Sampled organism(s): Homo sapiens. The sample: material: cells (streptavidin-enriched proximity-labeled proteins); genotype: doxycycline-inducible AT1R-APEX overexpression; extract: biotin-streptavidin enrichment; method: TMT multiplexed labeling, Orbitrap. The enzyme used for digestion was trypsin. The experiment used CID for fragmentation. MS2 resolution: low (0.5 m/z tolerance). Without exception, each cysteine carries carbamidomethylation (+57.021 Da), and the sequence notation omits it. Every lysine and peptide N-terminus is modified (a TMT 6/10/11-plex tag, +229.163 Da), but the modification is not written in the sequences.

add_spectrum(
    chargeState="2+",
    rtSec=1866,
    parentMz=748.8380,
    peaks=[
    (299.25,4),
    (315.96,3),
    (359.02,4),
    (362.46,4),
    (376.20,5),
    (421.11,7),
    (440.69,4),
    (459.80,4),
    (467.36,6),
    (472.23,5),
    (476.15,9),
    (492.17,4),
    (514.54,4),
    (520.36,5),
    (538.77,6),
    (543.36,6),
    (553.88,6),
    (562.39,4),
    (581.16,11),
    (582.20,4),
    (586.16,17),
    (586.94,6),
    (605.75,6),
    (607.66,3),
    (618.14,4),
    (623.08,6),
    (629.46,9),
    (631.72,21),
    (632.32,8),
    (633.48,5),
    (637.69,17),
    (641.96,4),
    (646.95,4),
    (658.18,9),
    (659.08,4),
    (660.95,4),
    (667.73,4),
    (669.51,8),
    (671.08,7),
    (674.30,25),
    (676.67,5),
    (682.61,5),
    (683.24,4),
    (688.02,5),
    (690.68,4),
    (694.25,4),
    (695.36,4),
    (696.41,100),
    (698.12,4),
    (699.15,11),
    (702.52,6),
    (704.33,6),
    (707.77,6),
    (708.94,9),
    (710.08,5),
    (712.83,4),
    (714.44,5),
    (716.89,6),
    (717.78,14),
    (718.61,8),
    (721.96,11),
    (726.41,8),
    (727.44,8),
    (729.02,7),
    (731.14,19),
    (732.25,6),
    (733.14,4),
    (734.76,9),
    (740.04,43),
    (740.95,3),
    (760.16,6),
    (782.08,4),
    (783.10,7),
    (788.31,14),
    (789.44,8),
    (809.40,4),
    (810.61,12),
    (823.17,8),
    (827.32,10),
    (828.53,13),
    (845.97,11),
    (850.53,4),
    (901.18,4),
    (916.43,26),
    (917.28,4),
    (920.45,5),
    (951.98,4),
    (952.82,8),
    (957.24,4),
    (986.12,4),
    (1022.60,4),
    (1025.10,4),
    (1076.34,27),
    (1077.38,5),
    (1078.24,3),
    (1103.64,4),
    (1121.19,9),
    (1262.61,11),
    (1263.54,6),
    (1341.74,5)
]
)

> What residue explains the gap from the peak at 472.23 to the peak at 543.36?
The spacing comes out at 71.13. That corresponds to alanine (A), residue mass 71.04.

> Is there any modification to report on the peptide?
Negative.

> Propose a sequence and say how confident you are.
LEAMNQCWES
Confidence: 99%

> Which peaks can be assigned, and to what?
[(421.11, "y3"), (581.16, "y4"), (823.17, "y6"), (472.23, "b2"), (543.36, "b3"), (674.30, "b4"), (788.31, "b5"), (916.43, "b6"), (1076.34, "b7"), (1262.61, "b8"), (740.04, "parent-H2O++"), (582.20, "y4 M+1"), (789.44, "b5 M+1"), (917.28, "b6 M+1"), (1077.38, "b7 M+1"), (1263.54, "b8 M+1")]

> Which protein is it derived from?
Microtubule-actin cross-linking factor 1, isoforms 6/7 (MACF1, O94854), residues 2433 to 2442.

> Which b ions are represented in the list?
b2, b3, b4, b5, b6, b7 and b8.